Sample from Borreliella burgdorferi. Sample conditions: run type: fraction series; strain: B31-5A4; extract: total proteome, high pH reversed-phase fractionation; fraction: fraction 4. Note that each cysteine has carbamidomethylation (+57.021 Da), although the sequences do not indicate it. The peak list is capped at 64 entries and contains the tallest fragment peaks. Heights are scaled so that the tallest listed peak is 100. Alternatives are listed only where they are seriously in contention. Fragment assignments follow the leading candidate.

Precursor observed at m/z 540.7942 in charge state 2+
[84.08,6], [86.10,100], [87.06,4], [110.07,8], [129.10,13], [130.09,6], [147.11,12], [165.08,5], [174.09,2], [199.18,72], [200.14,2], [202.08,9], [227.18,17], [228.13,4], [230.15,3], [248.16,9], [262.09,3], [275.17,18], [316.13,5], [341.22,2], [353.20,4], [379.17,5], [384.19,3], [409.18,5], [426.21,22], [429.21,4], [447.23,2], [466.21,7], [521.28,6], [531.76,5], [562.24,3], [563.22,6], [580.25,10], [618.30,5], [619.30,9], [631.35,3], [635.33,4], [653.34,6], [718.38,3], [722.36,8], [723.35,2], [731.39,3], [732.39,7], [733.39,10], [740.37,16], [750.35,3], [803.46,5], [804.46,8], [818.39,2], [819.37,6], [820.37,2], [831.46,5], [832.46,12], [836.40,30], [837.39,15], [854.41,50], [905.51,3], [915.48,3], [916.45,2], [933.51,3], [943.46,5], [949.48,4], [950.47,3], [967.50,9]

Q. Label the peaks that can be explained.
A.
| m/z | ion |
|---|---|
| 147.11 | y1 |
| 740.37 | y6 |
| 854.41 | y7 |
| 967.50 | y8 |
| 227.18 | b2 |
| 341.22 | b3 |
| 750.35 | b6 |
| 129.10 | y1-H2O |
| 130.09 | y1-NH3 |
| 200.14 | y2-H2O |
| 722.36 | y6-H2O |
| 836.40 | y7-H2O |
| 837.39 | y7-NH3 |
| 949.48 | y8-H2O |
| 950.47 | y8-NH3 |
| 199.18 | a2 |
| 228.13 | IN internal |
| 409.18 | KS(+79.97)L internal |
| 84.08 | imm. K-NH3 |
| 86.10 | imm. L/I |
| 87.06 | imm. N |
| 723.35 | y6-H2O isotope |

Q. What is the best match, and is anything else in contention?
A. LINNKS(+79.97)LAK
Confidence: very high, 99%
Close rivals: none found

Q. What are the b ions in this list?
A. b2, b3 and b6.